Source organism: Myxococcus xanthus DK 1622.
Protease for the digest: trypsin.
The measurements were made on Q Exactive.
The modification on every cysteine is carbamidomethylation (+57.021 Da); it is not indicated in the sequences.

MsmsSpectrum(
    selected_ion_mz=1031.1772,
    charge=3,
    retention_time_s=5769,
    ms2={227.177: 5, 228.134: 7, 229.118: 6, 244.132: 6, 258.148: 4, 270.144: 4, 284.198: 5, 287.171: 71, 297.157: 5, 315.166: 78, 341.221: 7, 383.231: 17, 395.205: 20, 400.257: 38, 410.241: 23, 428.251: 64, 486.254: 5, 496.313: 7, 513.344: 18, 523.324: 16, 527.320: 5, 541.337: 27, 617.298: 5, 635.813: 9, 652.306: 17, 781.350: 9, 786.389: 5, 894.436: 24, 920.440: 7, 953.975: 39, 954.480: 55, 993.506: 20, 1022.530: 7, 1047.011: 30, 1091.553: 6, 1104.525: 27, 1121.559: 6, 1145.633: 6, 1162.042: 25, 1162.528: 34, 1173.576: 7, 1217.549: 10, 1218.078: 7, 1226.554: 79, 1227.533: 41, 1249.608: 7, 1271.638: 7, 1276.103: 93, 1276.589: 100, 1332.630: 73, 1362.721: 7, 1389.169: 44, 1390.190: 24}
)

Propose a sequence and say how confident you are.
1) SGGILLVEDDADCREVLQQVLEQEGYR (prob. 0.99)

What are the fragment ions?
227.177	int. IL
228.134	int. QV
229.118	int. VE
284.198	int. GIL
287.171	a4
297.157	b4-H2O
315.166	b4
341.221	int. VLQ
395.205	y3
400.257	a5
410.241	b5-H2O
428.251	b5
513.344	a6
523.324	b6-H2O
541.337	b6
652.306	y5
781.350	y6
894.436	y7
953.975	y15^2
954.480	y15^2 iso1
993.506	y8
1047.011	y17^2
1104.525	y18^2
1121.559	y9
1162.042	y19^2
1217.549	y20-H2O^2
1226.554	y20^2
1249.608	y10
1276.103	y21^2
1332.630	y22^2
1362.721	y11
1389.169	y23^2

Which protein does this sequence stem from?
histidine kinase (MXAN_3290, Q1D784), residues 401 to 427.

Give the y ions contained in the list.
y3, y5, y6, y7, y8, y9, y10, y11, y15, y17, y18, y19, y20, y21, y22 and y23.